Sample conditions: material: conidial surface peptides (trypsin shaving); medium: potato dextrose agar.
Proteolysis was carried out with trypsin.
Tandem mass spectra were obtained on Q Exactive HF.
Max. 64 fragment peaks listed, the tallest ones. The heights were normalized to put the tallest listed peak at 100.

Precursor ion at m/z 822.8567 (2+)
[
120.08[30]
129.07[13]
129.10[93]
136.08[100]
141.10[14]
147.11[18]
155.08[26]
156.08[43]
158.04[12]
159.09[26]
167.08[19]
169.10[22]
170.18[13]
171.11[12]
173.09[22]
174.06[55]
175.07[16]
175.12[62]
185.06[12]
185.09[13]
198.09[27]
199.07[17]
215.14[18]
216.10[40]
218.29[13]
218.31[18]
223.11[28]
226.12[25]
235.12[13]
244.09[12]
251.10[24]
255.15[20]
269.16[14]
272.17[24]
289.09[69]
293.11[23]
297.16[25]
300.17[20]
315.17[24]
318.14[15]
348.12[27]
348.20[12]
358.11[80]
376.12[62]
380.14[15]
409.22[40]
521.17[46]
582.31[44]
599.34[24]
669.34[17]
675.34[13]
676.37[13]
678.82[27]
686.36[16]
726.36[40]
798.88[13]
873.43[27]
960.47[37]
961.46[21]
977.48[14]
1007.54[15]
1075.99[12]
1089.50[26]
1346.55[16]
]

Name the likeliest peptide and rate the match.
(+42.01)-MDSYESFGSPGRNR
Certainty: 99%

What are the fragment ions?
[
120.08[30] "immonium F"
129.07[13] "none"
129.10[93] "none"
136.08[100] "immonium Y"
141.10[14] "none"
147.11[18] "none"
155.08[26] "PG internal"
156.08[43] "none"
158.04[12] "none"
159.09[26] "none"
167.08[19] "SP-H2O internal"
169.10[22] "none"
170.18[13] "none"
171.11[12] "none"
173.09[22] "none"
174.06[55] "b1"
175.07[16] "none"
175.12[62] "y1"
185.06[12] "none"
185.09[13] "SP internal"
198.09[27] "none"
199.07[17] "none"
215.14[18] "none"
216.10[40] "none"
218.29[13] "none"
218.31[18] "none"
223.11[28] "SY-CO internal"
226.12[25] "none"
235.12[13] "none"
244.09[12] "none"
251.10[24] "SY internal"
255.15[20] "none"
269.16[14] "none"
272.17[24] "none"
289.09[69] "b2"
293.11[23] "YE internal"
297.16[25] "none"
300.17[20] "none"
315.17[24] "none"
318.14[15] "none"
348.12[27] "a3"
348.20[12] "none"
358.11[80] "b3-H2O"
376.12[62] "b3"
380.14[15] "SYE internal"
409.22[40] "none"
521.17[46] "b4-H2O"
582.31[44] "y5-NH3"
599.34[24] "y5"
669.34[17] "y6-NH3"
675.34[13] "none"
676.37[13] "none"
678.82[27] "y12++"
686.36[16] "y6"
726.36[40] "y7-NH3"
798.88[13] "none"
873.43[27] "y8-NH3"
960.47[37] "y9-NH3"
961.46[21] "none"
977.48[14] "y9"
1007.54[15] "none"
1075.99[12] "none"
1089.50[26] "y10-NH3"
1346.55[16] "none"
]

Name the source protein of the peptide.
Zinc finger protein C725.08 (Aud_001432, A0A8E0QIV1, Aspergillus udagawae), residues 1 to 14 (other genes whose proteins hold it: 4).

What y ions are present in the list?
y1, y5, y6, y9 and y12.

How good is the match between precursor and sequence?
The m/z calculates to 822.8572, so the error is -0.6 ppm.

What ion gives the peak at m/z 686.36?
The peak at m/z 686.36 comes from y6, that is, the last 6 residues (SPGRNR), charge 1+.